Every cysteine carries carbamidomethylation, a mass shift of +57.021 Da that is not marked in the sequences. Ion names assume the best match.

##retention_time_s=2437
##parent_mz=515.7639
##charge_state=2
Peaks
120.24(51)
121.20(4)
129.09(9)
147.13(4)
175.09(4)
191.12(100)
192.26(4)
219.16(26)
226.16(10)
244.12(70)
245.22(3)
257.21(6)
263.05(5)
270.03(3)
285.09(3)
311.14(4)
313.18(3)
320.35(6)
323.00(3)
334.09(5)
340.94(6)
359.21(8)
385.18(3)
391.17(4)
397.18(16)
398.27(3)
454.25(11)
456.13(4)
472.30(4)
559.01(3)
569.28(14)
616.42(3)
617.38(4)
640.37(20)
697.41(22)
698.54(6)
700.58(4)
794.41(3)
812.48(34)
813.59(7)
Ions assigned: 147.13 [y1 +K], 244.12 [y2 +P], 359.21 [y3 +D], 472.30 [y4 +I], 640.37 [y6 +PA], 697.41 [y7 +G], 812.48 [y8 +D], 219.16 [b2 +AF], 334.09 [b3 +D], 391.17 [b4 +G], 129.09 [y1-H2O], 226.16 [y2-H2O], 454.25 [y4-H2O], 794.41 [y8-H2O], 191.12 [a2], 120.24 [F immonium], 698.54 [y7 13C], 813.59 [y8 13C]
Assignment: AFDGPAIDPK [99%]
Error: +0.1 ppm
Share of listed intensity explained: 78%
Bond coverage: 7 of 9
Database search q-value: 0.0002
From protein: Invasion-associated locus B family protein (BK022_24090, A0A1S1P127)
Taxon: Methylorubrum extorquens
Residues the ladder does not order: A1-F2, P5-A6

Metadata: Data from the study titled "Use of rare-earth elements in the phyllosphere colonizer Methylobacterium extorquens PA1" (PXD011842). Source species: Methylorubrum extorquens PA1. Recorded for this sample: strain: PA1; material: bacterial cells. The proteins had been digested by trypsin. Fragment spectra were generated by HCD and measured on Orbitrap Fusion. Expect fragment mass errors of up to 0.5 m/z.